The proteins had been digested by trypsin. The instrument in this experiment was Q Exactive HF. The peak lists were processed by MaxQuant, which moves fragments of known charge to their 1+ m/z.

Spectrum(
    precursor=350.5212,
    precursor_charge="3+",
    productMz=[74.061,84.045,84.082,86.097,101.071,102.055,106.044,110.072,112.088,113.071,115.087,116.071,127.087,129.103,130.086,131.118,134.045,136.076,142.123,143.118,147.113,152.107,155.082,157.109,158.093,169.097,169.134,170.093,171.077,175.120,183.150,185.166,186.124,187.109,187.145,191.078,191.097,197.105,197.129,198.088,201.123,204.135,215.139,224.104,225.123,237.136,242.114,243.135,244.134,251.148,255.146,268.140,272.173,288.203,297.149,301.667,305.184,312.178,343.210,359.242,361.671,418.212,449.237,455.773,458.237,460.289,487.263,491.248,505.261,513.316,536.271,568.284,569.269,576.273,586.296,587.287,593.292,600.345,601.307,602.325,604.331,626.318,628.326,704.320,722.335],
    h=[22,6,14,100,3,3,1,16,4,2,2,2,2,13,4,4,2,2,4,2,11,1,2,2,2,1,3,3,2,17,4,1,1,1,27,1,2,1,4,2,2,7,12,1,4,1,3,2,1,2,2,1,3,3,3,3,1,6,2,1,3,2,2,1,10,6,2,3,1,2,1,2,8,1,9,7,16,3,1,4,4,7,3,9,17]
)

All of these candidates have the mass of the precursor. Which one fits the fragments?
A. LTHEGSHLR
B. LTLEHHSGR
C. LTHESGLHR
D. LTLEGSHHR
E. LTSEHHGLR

D, which is LTLEGSHHR.

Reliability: high, 99%
Ion assignments: 175.120 [y1+]; 312.178 [y2+]; 449.237 [y3+]; 225.123 [y3++]; 536.271 [y4+]; 593.292 [y5+]; 297.149 [y5++]; 722.335 [y6+]; 361.671 [y6++]; 418.212 [y7++]; 215.139 [b2+]; 157.109 [y1-H2O+]; 158.093 [y1-NH3+]; 704.320 [y6-H2O+]; 197.129 [b2-H2O+]; 187.145 [a2+]; 243.135 [int. LE]; 74.061 [imm(T)]; 84.045 [imm(E-H2O)]; 86.097 [imm(L/I)]; 102.055 [imm(E)]; 110.072 [imm(H)]; 112.088 [imm(R-NH3)]